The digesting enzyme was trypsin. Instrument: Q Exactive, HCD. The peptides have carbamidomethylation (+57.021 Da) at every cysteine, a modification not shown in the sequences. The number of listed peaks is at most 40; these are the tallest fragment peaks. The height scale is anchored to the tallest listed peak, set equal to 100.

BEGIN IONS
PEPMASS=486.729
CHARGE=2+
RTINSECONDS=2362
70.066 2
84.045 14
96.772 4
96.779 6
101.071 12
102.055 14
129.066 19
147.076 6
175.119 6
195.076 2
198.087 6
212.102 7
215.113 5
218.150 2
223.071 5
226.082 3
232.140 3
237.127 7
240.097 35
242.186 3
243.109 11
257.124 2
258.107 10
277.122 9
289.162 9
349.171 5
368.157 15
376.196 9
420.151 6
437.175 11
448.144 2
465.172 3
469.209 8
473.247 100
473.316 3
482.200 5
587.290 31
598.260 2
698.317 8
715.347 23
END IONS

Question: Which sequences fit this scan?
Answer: EQQNPSGGR
Match confidence: secure, 99%
Other contenders: none found

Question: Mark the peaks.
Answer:
473.247,y5
240.097,b2-H2O
587.290,y6
715.347,y7
368.157,b3-H2O
84.045,E-H2O immonium
102.055,a1
101.071,Q immonium
243.109,internal QN
258.107,b2
289.162,y3
376.196,y4
698.317,y7-NH3
237.127,y5(2+)
212.102,internal NP
175.119,y1
349.171,y7-H2O(2+)
482.200,b4-H2O
215.113,y2-NH3
232.140,y2
257.124,internal QQ
70.066,P immonium

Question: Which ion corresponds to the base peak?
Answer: At m/z 473.247 the ion is y5, which denotes the last 5 residues (PSGGR), charge 1+.